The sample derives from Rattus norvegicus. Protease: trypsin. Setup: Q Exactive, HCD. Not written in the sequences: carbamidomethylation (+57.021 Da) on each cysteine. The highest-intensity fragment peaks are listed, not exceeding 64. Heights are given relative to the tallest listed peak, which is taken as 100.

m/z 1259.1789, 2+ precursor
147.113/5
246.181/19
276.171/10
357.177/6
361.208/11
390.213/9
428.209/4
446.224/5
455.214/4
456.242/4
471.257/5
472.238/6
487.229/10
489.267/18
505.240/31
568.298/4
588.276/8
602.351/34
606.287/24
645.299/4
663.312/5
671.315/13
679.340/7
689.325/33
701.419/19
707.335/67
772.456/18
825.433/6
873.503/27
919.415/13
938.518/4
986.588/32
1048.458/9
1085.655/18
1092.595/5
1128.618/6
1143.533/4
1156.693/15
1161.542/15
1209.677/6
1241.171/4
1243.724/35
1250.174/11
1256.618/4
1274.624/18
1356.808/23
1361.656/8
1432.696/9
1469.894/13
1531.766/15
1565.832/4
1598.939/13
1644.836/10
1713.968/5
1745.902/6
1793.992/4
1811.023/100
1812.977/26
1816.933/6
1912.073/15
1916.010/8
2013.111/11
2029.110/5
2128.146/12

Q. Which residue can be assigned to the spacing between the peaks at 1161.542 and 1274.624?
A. The spacing of 113.082 matches leucine or isoleucine (L/I), whose residue mass is 113.084.

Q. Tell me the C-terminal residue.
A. Lysine [K].

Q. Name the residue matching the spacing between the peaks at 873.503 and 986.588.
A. The distance between the peaks is 113.085, which fits the residue mass of leucine or isoleucine (L/I), 113.084.

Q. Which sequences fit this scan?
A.
* GGFKDTTPDELLSAVLTAVLQDVK 99%

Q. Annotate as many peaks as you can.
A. 147.113 is y1, 246.181 is y2, 276.171 is FK internal, 357.177 is LQD internal, 361.208 is y3, 390.213 is b4, 446.224 is KDTT internal, 455.214 is PDEL internal, 456.242 is VLQD internal, 471.257 is y4-18, 472.238 is y4-17, 487.229 is b5-18, 489.267 is y4, 505.240 is b5, 568.298 is PDELL internal, 588.276 is b6-18, 602.351 is y5, 606.287 is b6, 679.340 is a7, 689.325 is b7-18, 701.419 is y6, 707.335 is b7, 772.456 is y7, 873.503 is y8, 919.415 is b9, 986.588 is y9, 1048.458 is b10, 1085.655 is y10, 1128.618 is y21^2, 1143.533 is b11-18, 1156.693 is y11, 1161.542 is b11, 1243.724 is y12, 1250.174 is precursor-18^2, 1256.618 is b12-18, 1274.624 is b12, 1356.808 is y13, 1361.656 is b13, 1432.696 is b14, 1469.894 is y14, 1531.766 is b15, 1598.939 is y15, 1644.836 is b16, 1713.968 is y16, 1745.902 is b17, 1793.992 is y17-17, 1811.023 is y17, 1816.933 is b18, 1912.073 is y18, 1916.010 is b19, 2013.111 is y19, 2128.146 is y20

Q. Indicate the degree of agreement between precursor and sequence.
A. The calculated m/z comes out at 1259.1760, for an error of +2.3 ppm.